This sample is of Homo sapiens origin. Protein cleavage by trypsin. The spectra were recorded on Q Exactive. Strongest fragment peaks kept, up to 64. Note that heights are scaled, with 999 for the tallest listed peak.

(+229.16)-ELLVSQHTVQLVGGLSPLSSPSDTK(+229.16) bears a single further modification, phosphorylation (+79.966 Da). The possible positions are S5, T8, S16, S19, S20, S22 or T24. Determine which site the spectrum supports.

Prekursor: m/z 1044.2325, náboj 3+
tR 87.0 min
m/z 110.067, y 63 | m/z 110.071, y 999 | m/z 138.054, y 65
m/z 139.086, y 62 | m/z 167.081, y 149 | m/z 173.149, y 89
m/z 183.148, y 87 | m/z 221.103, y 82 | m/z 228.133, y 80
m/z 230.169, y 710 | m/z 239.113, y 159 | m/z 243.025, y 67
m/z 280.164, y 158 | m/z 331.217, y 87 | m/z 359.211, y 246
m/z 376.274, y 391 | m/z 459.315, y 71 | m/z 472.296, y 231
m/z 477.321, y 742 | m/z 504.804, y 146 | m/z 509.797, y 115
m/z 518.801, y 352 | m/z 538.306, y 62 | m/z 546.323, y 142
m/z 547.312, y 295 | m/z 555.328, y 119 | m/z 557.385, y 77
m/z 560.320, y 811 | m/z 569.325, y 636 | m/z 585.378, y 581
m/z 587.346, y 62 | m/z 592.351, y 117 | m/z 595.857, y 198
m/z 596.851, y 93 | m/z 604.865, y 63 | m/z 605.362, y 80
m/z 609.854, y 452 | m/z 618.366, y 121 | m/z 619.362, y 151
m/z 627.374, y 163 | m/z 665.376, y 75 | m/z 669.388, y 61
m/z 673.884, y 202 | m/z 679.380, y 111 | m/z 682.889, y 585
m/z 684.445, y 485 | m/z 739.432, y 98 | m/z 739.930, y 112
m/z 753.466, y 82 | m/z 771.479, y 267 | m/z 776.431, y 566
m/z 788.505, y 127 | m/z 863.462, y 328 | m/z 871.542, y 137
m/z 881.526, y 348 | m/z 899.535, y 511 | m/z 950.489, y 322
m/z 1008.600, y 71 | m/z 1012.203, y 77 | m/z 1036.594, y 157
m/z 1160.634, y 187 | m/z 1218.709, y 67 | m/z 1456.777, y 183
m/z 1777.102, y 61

The peptide is (+229.16)-ELLVSQHTVQLVGGLS(+79.97)PLSSPSDTK(+229.16); the site is S16. A fit to y7 at 950.489 and y9 at 1160.634 is obtained with S16 and not with S19. The fragment evidence, y6 at 863.462, y7 at 950.489 and y9 at 1160.634, agrees with S16 but not with S20. Checked against y5 at 776.431, y6 at 863.462 and y7 at 950.489: S16 fits, no fit for S22.

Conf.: highly likely
Explained peaks: y1 at 376.27, y2 at 477.32, y3 at 592.35, y4 at 679.38, y5 at 776.43, y6 at 863.46, y7 at 950.49, y9 at 1160.63, b1 at 359.21, b2 at 472.30, b3 at 585.38, b4 at 684.45, b5 at 771.48, b6 at 899.54, b7 at 1036.59, b7^2 at 518.80, b8^2 at 569.33, b10^2 at 682.89, b11^2 at 739.43, y2-H2O at 459.32, y13-H3PO4 at 1456.78, b5-H2O at 753.47, b6-H2O at 881.53, b7-H2O^2 at 509.80, b8-H2O^2 at 560.32, b9-H2O at 1218.71, b9-H2O^2 at 609.85, b10-H2O^2 at 673.88, a1 at 331.22, a3 at 557.39, a6 at 871.54, a7 at 1008.60, internal HT-H2O at 221.10, internal VQ at 228.13, internal HT at 239.11, H immonium at 110.07, intact tag at 230.17, b11^2 M+1 at 739.93